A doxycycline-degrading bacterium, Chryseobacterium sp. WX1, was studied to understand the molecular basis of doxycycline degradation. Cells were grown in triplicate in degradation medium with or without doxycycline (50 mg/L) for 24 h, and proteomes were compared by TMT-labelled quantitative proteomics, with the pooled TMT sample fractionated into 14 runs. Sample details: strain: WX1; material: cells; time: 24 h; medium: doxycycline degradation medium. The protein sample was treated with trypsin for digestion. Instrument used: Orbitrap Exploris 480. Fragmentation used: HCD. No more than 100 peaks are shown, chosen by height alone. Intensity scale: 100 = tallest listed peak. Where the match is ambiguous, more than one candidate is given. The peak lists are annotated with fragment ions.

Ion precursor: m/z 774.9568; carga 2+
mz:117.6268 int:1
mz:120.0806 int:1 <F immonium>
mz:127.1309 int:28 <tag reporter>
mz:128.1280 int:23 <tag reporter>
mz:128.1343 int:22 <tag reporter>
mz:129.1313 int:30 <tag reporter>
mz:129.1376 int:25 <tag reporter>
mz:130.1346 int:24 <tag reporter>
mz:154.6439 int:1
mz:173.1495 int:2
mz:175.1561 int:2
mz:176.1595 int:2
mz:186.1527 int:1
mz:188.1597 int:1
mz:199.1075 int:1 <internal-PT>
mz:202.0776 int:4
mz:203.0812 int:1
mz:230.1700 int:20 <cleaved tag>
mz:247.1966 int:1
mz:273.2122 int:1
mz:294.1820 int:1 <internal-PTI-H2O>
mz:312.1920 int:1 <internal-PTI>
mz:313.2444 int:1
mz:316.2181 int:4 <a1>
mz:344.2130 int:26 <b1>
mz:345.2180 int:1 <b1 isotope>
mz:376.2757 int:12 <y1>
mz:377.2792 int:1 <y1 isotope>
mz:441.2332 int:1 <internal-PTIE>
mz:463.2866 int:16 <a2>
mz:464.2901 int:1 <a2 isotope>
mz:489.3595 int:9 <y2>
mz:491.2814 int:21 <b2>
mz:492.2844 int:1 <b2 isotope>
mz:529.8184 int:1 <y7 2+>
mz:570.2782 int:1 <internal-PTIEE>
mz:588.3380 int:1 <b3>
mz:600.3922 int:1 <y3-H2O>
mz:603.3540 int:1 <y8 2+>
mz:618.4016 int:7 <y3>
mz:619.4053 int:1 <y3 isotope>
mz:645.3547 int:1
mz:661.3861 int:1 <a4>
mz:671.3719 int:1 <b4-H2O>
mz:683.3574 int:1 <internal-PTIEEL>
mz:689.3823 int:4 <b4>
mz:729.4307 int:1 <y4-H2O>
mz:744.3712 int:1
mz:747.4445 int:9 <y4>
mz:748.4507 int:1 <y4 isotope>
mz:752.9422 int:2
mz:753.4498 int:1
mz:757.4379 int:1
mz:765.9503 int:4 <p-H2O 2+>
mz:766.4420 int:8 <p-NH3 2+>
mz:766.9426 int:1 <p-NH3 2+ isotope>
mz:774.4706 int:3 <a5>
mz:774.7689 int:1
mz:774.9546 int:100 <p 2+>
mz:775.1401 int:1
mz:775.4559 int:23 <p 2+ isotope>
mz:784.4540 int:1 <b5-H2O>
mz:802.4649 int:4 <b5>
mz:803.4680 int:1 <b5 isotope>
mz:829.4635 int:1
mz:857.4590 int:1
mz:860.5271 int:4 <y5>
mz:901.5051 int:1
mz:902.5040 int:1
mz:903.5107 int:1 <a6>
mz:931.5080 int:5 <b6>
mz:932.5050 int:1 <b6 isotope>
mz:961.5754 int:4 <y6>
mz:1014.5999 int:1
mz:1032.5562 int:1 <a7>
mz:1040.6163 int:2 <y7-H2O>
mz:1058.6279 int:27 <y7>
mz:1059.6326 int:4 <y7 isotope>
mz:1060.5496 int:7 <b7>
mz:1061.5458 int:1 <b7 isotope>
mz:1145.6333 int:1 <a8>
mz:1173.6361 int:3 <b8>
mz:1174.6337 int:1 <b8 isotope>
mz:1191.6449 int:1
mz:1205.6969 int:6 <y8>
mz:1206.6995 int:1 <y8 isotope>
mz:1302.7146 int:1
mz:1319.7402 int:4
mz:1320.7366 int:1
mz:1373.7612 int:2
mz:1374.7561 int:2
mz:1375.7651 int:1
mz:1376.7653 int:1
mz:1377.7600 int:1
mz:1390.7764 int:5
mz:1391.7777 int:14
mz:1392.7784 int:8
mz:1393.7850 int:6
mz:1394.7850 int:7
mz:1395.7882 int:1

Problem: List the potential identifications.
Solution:
* (tmt)-NFPTIEELK(tmt), near certain

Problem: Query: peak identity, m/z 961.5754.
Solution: m/z 961.5754 is assigned as y6, that is, the last 6 residues (TIEELK), charge 1+.